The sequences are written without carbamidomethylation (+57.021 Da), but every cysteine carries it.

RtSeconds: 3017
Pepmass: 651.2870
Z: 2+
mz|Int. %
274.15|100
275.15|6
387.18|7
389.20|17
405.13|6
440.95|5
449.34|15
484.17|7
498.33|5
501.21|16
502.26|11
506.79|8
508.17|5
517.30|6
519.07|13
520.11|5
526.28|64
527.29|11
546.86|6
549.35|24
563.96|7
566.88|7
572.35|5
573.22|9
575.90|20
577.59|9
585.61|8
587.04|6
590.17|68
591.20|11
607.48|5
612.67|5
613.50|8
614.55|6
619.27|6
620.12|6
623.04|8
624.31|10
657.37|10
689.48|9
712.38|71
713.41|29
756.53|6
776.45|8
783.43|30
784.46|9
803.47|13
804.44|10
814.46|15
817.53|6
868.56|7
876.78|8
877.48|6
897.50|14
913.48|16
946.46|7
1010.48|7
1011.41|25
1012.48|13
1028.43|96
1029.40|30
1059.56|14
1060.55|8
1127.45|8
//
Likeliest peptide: (fo)-FNDNAWHDVR
Assignment confidence: 85%
Formula: C57H76N18O18 | Calculated mass: 1300.5585 Da | Neutral mass: 1300.559 Da
Labelled peaks:
274.15,y2+
389.20,y3+
526.28,y4+
712.38,y5+
783.43,y6+
897.50,y7+
449.34,y7++
1012.48,y8+
506.79,y8++
563.96,y9++
405.13,b3+
519.07,b4+
590.17,b5+
776.45,b6+
913.48,b7+
1028.43,b8+
1127.45,b9+
387.18,b3-H2O+
501.21,b4-H2O+
572.35,b5-H2O+
573.22,b5-NH3+
1010.48,b8-H2O+
1011.41,b8-NH3+
520.11,b4+ M+1
527.29,y4+ M+1
591.20,b5+ M+1
713.41,y5+ M+1
784.46,y6+ M+1
1029.40,b8+ M+1

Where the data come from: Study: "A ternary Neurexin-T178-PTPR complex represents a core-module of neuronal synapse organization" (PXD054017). Organisms in this study: Mus musculus and Rattus norvegicus. Conditions of this sample: material: brain membrane fraction; treatment: affinity purification with anti-NRX1-3; method: Orbitrap Elite, CID top10. The proteins were cleaved with trypsin. Precursors were fragmented using CID. Fragment tolerance: 0.5 m/z.